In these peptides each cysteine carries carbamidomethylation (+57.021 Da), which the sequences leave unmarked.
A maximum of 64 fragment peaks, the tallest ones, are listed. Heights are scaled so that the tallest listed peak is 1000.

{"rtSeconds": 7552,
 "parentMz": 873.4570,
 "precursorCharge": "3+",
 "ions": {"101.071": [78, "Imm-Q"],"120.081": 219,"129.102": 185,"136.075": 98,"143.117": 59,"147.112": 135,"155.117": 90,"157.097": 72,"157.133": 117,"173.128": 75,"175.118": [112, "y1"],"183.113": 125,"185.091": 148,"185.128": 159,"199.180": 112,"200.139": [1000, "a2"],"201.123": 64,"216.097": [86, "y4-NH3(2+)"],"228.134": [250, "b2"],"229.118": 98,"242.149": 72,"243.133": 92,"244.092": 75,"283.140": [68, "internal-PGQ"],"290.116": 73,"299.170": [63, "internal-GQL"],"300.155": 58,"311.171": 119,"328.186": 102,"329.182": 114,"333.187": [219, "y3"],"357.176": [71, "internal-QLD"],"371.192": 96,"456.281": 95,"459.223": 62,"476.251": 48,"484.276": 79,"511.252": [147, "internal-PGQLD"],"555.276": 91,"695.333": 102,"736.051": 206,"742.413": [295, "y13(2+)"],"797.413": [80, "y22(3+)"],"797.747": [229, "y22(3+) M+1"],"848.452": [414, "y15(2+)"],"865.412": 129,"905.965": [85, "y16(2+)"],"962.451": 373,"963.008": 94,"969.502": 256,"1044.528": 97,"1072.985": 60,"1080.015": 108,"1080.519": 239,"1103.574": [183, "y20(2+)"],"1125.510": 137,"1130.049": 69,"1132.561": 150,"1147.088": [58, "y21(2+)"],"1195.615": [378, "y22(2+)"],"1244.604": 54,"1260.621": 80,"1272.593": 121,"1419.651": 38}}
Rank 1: NIPSPGQLDPDTRIPVINLEDGTR picked at isotope +1 [90%]
Explained intensity: 42%
Backbone bonds with an ion: 8 of 23
Observed mass: 2617.349 Da (M+1 peak)
Order not shown by the fragments: N1-I2, P5-L8, P10-D11, T12-D21, G22-T23

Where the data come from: Species of origin: Homo sapiens. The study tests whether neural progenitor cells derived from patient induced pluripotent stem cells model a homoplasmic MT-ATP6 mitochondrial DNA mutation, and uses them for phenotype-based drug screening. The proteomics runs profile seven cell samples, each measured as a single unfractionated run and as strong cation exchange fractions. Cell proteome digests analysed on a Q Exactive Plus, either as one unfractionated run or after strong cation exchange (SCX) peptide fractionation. Conditions of this sample: method: strong cation exchange fractionation; extract: strong cation exchange peptide fraction; fraction: SCX fraction 5. Protease: trypsin. Fragmented by HCD.